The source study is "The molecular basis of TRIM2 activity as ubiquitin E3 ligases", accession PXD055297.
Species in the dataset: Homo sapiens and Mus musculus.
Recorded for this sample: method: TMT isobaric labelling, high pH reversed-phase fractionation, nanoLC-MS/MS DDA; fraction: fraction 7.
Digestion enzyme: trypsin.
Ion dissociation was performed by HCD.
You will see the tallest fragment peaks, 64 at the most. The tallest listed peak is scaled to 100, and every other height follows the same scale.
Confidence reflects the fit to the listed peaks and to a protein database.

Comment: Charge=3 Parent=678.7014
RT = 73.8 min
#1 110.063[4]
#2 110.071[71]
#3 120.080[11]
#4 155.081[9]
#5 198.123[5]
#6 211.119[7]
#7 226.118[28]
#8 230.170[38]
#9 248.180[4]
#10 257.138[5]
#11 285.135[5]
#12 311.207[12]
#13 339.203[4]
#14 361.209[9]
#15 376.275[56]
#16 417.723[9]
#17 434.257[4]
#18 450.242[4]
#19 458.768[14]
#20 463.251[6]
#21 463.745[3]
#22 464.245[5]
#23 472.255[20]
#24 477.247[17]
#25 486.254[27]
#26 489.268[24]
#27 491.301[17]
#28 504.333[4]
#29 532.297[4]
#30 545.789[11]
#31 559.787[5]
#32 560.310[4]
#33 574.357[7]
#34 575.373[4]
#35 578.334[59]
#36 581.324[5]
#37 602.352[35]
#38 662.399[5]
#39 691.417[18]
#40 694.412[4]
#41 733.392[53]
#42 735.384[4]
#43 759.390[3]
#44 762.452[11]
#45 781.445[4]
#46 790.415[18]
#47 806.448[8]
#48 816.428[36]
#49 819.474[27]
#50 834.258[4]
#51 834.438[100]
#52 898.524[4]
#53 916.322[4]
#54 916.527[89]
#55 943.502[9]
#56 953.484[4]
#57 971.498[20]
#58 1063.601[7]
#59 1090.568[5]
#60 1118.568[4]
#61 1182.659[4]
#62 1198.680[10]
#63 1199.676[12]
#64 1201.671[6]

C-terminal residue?
Lysine, i.e. K.

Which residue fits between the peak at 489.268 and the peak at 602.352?
Measured gap 113.084 versus residue mass 113.084: a match to leucine or isoleucine (L/I).

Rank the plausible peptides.
1. [+229.1629]-MQIMTHFPGAISDK[+229.1629] (secure, 99%)

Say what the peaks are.
834.438 is b5; 916.527 is y7; 110.071 is imm H; 578.334 is y3; 376.275 is y1; 733.392 is b4; 230.170 is tag ion; 816.428 is b5-H2O; 602.352 is b3; 226.118 is int. PGA; 819.474 is y6; 486.254 is b6++; 489.268 is b2; 971.498 is b6; 691.417 is y4; 491.301 is y2; 477.247 is b6-H2O++; 458.768 is y7++; 762.452 is y5; 120.080 is imm F; 155.081 is int. PG; 361.209 is b1; 943.502 is a6; 806.448 is a5; 1063.601 is y8; 574.357 is a3; 257.138 is int. HF-CO; 559.787 is b7++; 1090.568 is a7; 285.135 is int. HF; 1118.568 is b7; 953.484 is b6-H2O; 339.203 is int. PGAI; 532.297 is y8++; 898.524 is y7-H2O

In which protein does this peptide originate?
D-beta-hydroxybutyrate dehydrogenase, mitochondrial (Bdh1, Q80XN0, Mus musculus), residues 326 to 339.